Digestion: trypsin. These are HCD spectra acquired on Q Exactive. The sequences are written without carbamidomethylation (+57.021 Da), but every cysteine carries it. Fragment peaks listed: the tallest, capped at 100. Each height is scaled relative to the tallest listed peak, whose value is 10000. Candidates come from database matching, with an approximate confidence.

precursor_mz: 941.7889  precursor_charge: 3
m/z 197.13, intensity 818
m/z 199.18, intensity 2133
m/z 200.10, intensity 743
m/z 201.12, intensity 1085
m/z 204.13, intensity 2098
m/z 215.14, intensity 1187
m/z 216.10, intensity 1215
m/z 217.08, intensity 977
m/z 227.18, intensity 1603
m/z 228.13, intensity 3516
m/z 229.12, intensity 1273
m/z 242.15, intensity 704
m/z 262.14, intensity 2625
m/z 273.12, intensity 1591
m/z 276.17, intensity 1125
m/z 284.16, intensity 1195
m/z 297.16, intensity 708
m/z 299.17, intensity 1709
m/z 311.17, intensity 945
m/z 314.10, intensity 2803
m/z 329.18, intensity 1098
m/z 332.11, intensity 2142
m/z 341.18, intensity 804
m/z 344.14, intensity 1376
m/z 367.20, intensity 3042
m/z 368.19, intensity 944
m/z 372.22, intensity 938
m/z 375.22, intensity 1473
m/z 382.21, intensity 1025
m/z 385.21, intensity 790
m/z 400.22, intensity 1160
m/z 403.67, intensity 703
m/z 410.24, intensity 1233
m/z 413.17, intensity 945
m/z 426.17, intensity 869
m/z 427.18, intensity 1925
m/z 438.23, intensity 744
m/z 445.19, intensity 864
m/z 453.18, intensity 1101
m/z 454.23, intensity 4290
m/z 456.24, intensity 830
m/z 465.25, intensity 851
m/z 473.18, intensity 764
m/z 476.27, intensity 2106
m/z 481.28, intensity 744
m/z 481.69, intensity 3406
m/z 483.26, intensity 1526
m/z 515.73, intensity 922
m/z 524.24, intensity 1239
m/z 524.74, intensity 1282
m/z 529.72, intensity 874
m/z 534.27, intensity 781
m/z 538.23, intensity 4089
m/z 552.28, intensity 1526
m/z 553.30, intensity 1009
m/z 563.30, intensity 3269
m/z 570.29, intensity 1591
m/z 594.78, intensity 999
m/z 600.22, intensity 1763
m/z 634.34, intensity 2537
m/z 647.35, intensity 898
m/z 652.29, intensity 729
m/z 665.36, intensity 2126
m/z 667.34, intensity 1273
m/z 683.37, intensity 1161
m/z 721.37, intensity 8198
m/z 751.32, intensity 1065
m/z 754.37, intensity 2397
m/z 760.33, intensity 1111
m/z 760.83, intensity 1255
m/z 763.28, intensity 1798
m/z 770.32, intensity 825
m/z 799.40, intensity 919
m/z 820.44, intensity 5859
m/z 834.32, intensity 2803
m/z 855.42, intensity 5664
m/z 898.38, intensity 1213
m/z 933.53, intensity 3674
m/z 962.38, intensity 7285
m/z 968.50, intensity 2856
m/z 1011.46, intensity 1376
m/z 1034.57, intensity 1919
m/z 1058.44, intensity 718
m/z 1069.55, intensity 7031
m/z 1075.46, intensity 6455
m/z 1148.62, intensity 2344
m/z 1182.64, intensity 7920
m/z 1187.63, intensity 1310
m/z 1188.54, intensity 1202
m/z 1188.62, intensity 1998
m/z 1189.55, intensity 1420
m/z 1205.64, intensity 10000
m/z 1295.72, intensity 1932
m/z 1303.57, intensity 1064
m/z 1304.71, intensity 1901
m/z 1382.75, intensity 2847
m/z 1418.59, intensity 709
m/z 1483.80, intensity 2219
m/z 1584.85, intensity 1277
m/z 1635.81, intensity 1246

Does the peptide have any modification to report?
Yes, the following: oxidation on M5.

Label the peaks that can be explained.
197.13: int TL-18; 199.18: int II-28; 200.10: int AQ; 201.12: int TV; 215.14: int TL; 216.10: int NT; 217.08: int DT; 227.18: int II; 229.12: int ID; 242.15: int QI; 262.14: y2; 273.12: int GNT; 311.17: int NTL-18; 314.10: int DDT-18; 329.18: int NTL; 332.11: int DDT; 344.14: int IDD; 375.22: y3; 445.19: int IDDT; 453.18: b4; 473.18: b8-17^2; 476.27: y4; 481.69: b8^2; 529.72: b9-17^2; 538.23: b9^2; 563.30: y5; 594.78: b10^2; 600.22: b5; 634.34: y6; 652.29: b11^2; 721.37: y7; 751.32: b13-18^2; 760.33: b13^2; 760.83: b13^2 13C; 763.28: b6; 770.32: b7-64; 820.44: y8; 834.32: b7; 898.38: b8-64; 933.53: y9; 962.38: b8; 1011.46: b9-64; 1034.57: y10; 1058.44: b9-17; 1075.46: b9; 1148.62: y11; 1187.63: y12-18; 1188.54: b10; 1188.62: y12-17; 1189.55: b10 13C; 1205.64: y12; 1303.57: b11; 1304.71: y13; 1418.59: b12; 1635.81: y16

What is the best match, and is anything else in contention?
1) SNNHM(ox)YAQIIDDTVGNTLVSASTLDK | high, 99%

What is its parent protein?
Large ribosomal subunit protein uL18 (rplR, C7GCY8), residues 36 to 61.

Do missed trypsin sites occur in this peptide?
None were missed.

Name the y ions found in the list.
y2, y3, y4, y5, y6, y7, y8, y9, y10, y11, y12, y13 and y16.